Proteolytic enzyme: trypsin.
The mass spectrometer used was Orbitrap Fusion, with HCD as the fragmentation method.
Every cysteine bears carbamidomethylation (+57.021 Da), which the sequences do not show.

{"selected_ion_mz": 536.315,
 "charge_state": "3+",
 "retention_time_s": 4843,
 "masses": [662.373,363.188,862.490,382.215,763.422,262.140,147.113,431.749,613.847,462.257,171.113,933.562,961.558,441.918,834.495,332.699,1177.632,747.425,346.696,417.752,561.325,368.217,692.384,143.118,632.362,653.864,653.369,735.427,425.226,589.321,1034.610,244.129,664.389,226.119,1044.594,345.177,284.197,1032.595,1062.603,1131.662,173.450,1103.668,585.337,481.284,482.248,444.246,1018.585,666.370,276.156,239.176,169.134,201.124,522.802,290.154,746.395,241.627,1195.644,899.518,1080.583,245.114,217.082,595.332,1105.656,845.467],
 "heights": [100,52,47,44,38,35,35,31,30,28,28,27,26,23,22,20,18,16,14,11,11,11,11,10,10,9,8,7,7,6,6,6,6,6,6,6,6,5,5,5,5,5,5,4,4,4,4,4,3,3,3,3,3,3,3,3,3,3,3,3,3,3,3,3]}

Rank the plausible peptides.
* LGLPGNRGPLAVVTDK | high

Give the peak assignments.
662.373 y13++, 363.188 y3, 862.490 b9, 262.140 y2, 147.113 y1, 431.749 b9++, 613.847 y12++, 462.257 y4, 171.113 b2, 441.918 y13+++, 834.495 a9, 747.425 y15++, 561.325 y5, 143.118 a2, 632.362 y6, 653.864 y13-NH3++, 653.369 y13-H2O++, 425.226 internal PGNR, 244.129 y2-H2O, 345.177 y3-H2O, 284.197 b3, 585.337 y11++, 482.248 internal PGNRG, 444.246 y4-H2O, 201.124 internal VT, 899.518 y9, 245.114 y2-NH3, 217.082 internal TD, 845.467 b9-NH3